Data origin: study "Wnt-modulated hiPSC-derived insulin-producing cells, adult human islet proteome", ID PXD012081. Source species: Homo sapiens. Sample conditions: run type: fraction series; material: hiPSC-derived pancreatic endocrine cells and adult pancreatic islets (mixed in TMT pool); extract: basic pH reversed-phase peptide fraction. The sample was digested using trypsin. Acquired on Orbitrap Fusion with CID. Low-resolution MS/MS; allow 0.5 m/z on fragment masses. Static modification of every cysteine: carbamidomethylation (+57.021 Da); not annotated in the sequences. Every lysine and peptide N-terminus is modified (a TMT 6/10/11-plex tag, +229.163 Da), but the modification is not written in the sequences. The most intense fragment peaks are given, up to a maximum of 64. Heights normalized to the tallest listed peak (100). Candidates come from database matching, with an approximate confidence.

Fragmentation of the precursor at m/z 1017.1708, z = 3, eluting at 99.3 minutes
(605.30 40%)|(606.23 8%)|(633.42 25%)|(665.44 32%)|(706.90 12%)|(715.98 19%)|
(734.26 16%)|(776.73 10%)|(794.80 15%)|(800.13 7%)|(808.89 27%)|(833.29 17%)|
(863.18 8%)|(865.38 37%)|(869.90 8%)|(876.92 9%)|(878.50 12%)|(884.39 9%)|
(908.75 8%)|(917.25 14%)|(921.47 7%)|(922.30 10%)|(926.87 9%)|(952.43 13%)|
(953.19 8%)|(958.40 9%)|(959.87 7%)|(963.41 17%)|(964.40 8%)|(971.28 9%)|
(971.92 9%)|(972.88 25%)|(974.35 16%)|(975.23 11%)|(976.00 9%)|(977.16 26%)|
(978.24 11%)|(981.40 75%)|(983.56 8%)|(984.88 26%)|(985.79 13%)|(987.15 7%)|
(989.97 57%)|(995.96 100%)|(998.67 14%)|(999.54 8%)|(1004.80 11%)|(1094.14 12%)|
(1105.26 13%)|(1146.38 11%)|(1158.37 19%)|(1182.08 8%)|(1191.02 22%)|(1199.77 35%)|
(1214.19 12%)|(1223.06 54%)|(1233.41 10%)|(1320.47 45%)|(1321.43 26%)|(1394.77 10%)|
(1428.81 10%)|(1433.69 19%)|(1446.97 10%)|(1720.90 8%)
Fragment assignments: y5 605.30, y5 iso1 606.23, b7^2 665.44, b8^2 715.98, y6 734.26, b9^2 808.89, y7 863.18, b10^2 865.38, b11^2 908.75, b12^2 972.88, y8 977.16, y8 iso1 978.24, b14^2 1094.14, y9 1105.26, b15^2 1158.37, b16^2 1223.06, y10 1233.41, y11 1320.47, y11 iso1 1321.43, b19^2 1394.77, y12 1433.69, y14 1720.90
Possible peptides:
* KYEM(ox)TSDTWLSQQNEEPVFSR: high
Mods: oxidation on M4
Elemental formula: C128[13C]8H207N31[15N]2O44S
Theoretical neutral mass: 3048.4904 Da
Error: +0.0 ppm
Protein match: Inactive dipeptidyl peptidase 10 (DPP10, Q8N608)
Species: Homo sapiens
Precursor neutral mass: 3048.491 Da
Stretches of unproven order: K1-D7, P17-F19, S20-R21